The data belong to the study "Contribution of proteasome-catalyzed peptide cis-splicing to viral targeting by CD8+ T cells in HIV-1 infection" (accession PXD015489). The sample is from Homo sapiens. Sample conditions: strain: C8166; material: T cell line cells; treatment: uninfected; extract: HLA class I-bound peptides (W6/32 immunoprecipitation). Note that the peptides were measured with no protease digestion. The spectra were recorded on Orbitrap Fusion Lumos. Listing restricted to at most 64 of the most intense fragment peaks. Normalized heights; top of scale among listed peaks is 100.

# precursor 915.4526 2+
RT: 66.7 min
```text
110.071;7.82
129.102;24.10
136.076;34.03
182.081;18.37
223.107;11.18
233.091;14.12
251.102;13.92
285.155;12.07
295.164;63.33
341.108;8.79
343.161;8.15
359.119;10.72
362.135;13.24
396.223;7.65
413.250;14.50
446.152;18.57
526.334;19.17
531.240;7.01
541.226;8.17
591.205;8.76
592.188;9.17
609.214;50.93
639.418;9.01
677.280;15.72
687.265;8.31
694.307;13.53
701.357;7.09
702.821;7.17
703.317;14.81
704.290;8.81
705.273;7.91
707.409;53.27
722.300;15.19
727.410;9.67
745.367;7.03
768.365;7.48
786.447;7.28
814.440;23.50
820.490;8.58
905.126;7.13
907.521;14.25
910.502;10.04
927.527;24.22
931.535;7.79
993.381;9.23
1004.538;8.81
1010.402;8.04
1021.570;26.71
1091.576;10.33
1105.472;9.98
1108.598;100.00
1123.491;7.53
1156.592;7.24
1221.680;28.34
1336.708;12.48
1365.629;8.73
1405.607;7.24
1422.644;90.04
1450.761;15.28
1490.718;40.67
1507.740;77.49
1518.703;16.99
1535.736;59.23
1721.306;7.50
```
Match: YSENDISNSIKNGILY - 0.99
Modifications: none; Formula: C80H124N20O29; Mass error: +3.5 ppm; Protein match: 1-phosphatidylinositol 4,5-bisphosphate phosphodiesterase gamma-1 (PLCG1, P19174); Precursor neutral mass: 1828.891 Da; Residues whose order the peaks leave open: Y1-S2, K11-N12
Annotation: 136.076 -> imm. Y, 182.081 -> y1, 223.107 -> a2, 233.091 -> b2-H2O, 251.102 -> b2, 285.155 -> int NGI, 295.164 -> y2, 341.108 -> int END-H2O, 343.161 -> int NDI, 359.119 -> int END, 362.135 -> b3-H2O, 413.250 -> int IKNG, 446.152 -> int SEND, 591.205 -> b5-H2O, 592.188 -> b5-NH3, 609.214 -> b5, 694.307 -> a6, 702.821 -> b13-H2O++, 703.317 -> b13-NH3++, 704.290 -> b6-H2O, 705.273 -> b6-NH3, 707.409 -> y6, 722.300 -> b6, 768.365 -> b14++, 820.490 -> y7, 907.521 -> y8, 993.381 -> b9-NH3, 1004.538 -> y9-NH3, 1010.402 -> b9, 1021.570 -> y9, 1091.576 -> y10-NH3, 1105.472 -> b10-H2O, 1108.598 -> y10, 1123.491 -> b10, 1221.680 -> y11, 1336.708 -> y12, 1365.629 -> b12, 1405.607 -> b13-NH3, 1422.644 -> b13, 1450.761 -> y13, 1507.740 -> a14, 1518.703 -> b14-NH3, 1535.736 -> b14